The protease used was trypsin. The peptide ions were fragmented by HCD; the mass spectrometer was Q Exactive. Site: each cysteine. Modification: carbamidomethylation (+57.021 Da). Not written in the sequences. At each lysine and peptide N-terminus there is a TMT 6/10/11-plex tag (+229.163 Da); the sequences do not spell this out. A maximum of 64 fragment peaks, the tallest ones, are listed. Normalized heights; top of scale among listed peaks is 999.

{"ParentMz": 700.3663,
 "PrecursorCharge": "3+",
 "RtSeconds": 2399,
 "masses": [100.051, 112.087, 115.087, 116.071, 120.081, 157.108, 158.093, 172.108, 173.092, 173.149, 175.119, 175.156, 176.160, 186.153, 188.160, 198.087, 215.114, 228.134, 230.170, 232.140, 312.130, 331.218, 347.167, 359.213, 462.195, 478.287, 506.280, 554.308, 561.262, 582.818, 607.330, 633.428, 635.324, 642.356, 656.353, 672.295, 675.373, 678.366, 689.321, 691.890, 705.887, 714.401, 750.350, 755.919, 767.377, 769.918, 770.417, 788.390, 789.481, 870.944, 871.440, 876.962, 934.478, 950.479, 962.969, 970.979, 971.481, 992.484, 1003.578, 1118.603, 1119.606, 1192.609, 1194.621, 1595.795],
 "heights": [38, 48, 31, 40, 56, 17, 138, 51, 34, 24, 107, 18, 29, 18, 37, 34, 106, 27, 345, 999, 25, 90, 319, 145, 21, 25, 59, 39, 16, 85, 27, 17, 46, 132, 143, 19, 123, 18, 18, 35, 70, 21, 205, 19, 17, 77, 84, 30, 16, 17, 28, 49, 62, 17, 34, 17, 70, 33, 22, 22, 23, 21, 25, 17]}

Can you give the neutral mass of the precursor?
2098.077 Da, calculated as (m/z − 1.00728) × 3.

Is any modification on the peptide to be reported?
No reportable modification.

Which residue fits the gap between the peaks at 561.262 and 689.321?
That is a gap of 128.059, so it matches glutamine (Q) (residue mass 128.059).

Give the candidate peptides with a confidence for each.
EFEDKGFVQVDDGR
Certainty: very strong
Runners-up: none found

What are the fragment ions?
- imm R-NH3, 112.087
- imm F, 120.081
- y1-H2O, 157.108
- y1-NH3, 158.093
- y1, 175.119
- y2-NH3, 215.114
- int VQ, 228.134
- tag ion, 230.170
- y2, 232.140
- a1, 331.218
- y3, 347.167
- b1, 359.213
- y4, 462.195
- a2, 478.287
- b2, 506.280
- b5++, 554.308
- y5, 561.262
- b6++, 582.818
- a3, 607.330
- b3, 635.324
- b7++, 656.353
- y6-NH3, 672.295
- y10++, 675.373
- y6, 689.321
- b8++, 705.887
- b4, 750.350
- b9++, 769.918
- b9++ isotope, 770.417
- y7, 788.390
- y13++, 870.944
- y13++ isotope, 871.440
- b11++, 876.962
- b12++, 934.478
- y9, 992.484

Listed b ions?
b1, b2, b3, b4, b5, b6, b7, b8, b9, b11 and b12.

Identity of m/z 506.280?
You are looking at b2 at m/z 506.280, which corresponds to the first 2 residues (EF), charge 1+.

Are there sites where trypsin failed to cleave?
The chain stayed uncut after K5, which makes 1.